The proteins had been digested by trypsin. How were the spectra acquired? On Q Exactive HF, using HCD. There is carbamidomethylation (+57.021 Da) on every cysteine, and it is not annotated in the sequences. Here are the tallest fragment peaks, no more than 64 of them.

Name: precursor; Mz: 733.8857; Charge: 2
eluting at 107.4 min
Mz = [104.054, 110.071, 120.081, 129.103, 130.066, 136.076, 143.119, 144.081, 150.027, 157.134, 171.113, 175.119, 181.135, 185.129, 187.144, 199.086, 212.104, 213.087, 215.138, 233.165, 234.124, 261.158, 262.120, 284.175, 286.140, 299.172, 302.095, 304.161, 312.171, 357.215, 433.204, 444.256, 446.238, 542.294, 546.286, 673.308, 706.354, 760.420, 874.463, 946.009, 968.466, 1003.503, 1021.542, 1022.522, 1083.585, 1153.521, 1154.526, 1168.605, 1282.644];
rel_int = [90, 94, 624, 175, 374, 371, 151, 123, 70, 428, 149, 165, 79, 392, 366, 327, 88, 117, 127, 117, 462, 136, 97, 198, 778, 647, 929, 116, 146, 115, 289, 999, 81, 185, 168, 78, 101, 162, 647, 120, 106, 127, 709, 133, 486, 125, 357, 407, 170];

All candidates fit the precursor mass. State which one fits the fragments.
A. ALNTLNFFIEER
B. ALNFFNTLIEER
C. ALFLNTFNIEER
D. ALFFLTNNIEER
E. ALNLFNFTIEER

Best fit: B
Matched b and y ions by option: 8 for A, 12 for B, 6 for C, 6 for D and 8 for E.

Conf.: near certain, 99%
Fragment annotation: 175.119 is y1+, 304.161 is y2+, 433.204 is y3+, 546.286 is y4+, 760.420 is y6+, 874.463 is y7+, 1021.542 is y8+, 1168.605 is y9+, 1282.644 is y10+, 185.129 is b2+, 299.172 is b3+, 446.238 is b4+, 157.134 is a2+, 120.081 is imm F